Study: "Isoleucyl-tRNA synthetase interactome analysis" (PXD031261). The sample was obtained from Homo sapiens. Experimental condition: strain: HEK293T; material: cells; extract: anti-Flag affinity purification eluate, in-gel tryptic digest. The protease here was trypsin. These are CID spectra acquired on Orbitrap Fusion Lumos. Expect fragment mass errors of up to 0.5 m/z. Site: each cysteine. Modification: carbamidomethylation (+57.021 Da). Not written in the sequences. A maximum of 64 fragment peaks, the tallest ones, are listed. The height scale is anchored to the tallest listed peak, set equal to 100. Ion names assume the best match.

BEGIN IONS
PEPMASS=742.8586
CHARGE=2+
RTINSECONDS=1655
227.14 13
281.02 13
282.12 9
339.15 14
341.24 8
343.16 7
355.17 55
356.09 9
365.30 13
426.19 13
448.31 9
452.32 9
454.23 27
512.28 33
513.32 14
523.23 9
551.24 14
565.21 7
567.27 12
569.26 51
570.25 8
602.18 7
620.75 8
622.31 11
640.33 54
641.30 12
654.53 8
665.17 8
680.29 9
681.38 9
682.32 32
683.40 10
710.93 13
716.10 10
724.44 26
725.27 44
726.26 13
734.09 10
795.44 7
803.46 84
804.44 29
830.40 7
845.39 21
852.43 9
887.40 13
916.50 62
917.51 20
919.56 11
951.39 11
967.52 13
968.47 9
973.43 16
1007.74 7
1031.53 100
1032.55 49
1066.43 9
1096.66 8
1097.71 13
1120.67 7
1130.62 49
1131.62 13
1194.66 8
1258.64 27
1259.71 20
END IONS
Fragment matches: 227.14 = b2, 355.17 = b3, 356.09 = b3 isotope, 365.30 = y3, 426.19 = a4, 454.23 = b4, 512.28 = y4, 513.32 = y4 isotope, 551.24 = b5-H2O, 569.26 = b5, 570.25 = b5 isotope, 620.75 = y10-H2O^2, 622.31 = y5-H2O, 640.33 = y5, 641.30 = y5 isotope, 682.32 = b6, 683.40 = b6 isotope, 734.09 = p-H2O^2, 803.46 = y6, 804.44 = y6 isotope, 845.39 = b7, 916.50 = y7, 917.51 = y7 isotope, 973.43 = b8, 1031.53 = y8, 1032.55 = y8 isotope, 1120.67 = b9, 1130.62 = y9, 1131.62 = y9 isotope, 1258.64 = y10, 1259.71 = y10 isotope
Plausible peptides:
1. PEQVDLYQFM(+15.99)AK 99%
Modifications: oxidation on M10
Chemical formula: C67H101N15O21S
Monoisotopic mass: 1483.7017 Da
Bond coverage: 8 of 11
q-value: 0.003
From protein: Methionine--tRNA ligase, cytoplasmic (MARS1, P56192)
Taxon: Homo sapiens
Measured neutral mass: 1483.703 Da
Specificity: one end was not made by the enzyme